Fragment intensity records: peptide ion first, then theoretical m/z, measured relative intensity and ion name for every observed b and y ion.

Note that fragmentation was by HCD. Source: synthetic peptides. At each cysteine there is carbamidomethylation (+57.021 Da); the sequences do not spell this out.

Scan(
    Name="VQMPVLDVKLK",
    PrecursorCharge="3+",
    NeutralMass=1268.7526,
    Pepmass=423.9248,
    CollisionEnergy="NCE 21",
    peaks=[(147.1128, 2, "y1"), (228.1343, 40, "b2"), (244.1838, 9, "y4²⁺"), (260.1969, 2, "y2"), (301.6972, 3, "y5²⁺"), (358.2393, 6, "y6²⁺"), (359.1747, 8, "b3"), (388.2918, 3, "y3"), (407.7735, 2, "y7²⁺"), (456.2275, 3, "b4"), (456.2999, 56, "y8²⁺"), (487.3603, 7, "y4"), (521.8201, 100, "y9²⁺"), (555.2960, 12, "b5"), (585.8494, 10, "y10²⁺"), (602.3872, 23, "y5"), (715.4713, 19, "y6"), (783.4069, 2, "b7"), (814.5397, 5, "y7"), (911.5924, 15, "y8")]
)

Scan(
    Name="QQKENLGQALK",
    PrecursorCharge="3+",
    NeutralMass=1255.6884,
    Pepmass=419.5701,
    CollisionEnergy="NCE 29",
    peaks=[(147.1128, 41, "y1"), (257.1244, 39, "b2"), (258.6606, 1, "y5²⁺"), (260.1969, 21, "y2"), (315.2027, 2, "y6²⁺"), (331.2340, 26, "y3"), (399.7089, 2, "b7²⁺"), (459.2926, 11, "y4"), (500.7929, 9, "y9²⁺"), (514.2620, 4, "b4"), (516.3140, 100, "y5"), (628.3049, 1, "b5"), (629.3981, 13, "y6"), (741.3890, 1, "b6"), (743.4410, 7, "y7"), (872.4836, 2, "y8")]
)

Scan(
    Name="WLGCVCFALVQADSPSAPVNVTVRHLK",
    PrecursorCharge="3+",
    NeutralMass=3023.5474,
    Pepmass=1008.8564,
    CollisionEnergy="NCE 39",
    peaks=[(147.1128, 25, "y1"), (260.1969, 8, "y2"), (300.1707, 35, "b2"), (357.1921, 18, "b3"), (397.2558, 20, "y3"), (517.2228, 10, "b4"), (553.3569, 20, "y4"), (581.8564, 11, "y10²⁺"), (616.2912, 13, "b5"), (652.4253, 14, "y5"), (709.4174, 11, "y13²⁺"), (753.4730, 30, "y6"), (852.5414, 21, "y7"), (966.5844, 30, "y8"), (1107.5115, 10, "b9"), (1162.7054, 100, "y10"), (1233.7427, 21, "y11"), (1320.7747, 25, "y12"), (1417.8274, 50, "y13"), (1504.8595, 31, "y14"), (1619.8864, 10, "y15"), (1690.9235, 12, "y16")]
)

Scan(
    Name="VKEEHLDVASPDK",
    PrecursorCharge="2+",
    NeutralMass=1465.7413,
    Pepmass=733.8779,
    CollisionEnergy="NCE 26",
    peaks=[(147.1128, 29, "y1"), (228.1707, 38, "b2"), (357.2133, 27, "b3"), (359.1925, 100, "y3"), (446.2245, 49, "y4"), (486.2558, 19, "b4"), (491.2536, 7, "y9²⁺"), (517.2617, 28, "y5"), (554.7853, 6, "b10²⁺"), (616.3301, 40, "y6"), (620.2962, 76, "y11²⁺"), (623.3148, 33, "b5"), (660.8251, 25, "b12²⁺"), (684.3437, 83, "y12²⁺"), (731.3570, 45, "y7"), (736.3988, 24, "b6"), (844.4411, 44, "y8"), (851.4258, 33, "b7"), (950.4942, 29, "b8"), (981.5000, 62, "y9"), (1021.5313, 32, "b9"), (1108.5634, 65, "b10"), (1110.5426, 44, "y10"), (1239.5852, 85, "y11"), (1320.6431, 26, "b12")]
)

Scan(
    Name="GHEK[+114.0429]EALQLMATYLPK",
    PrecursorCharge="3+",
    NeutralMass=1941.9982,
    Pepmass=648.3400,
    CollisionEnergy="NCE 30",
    peaks=[(147.1128, 24, "y1"), (195.0876, 27, "b2"), (244.1656, 100, "y2"), (324.1302, 14, "b3"), (348.1590, 4, "b5²⁺"), (357.2496, 18, "y3"), (383.6776, 8, "b6²⁺"), (440.2196, 28, "b7²⁺"), (468.7648, 4, "y8²⁺"), (504.2489, 32, "b8²⁺"), (520.3130, 12, "y4"), (560.7909, 31, "b9²⁺"), (566.2681, 9, "b4"), (621.3607, 25, "y5"), (626.3112, 6, "b10²⁺"), (692.3978, 80, "y6"), (695.3107, 13, "b5"), (712.3536, 6, "b12²⁺"), (766.3478, 38, "b6"), (823.4382, 97, "y7"), (879.4319, 37, "b7"), (936.5223, 69, "y8"), (1007.4905, 18, "b8"), (1064.5809, 21, "y9"), (1120.5746, 6, "b9")]
)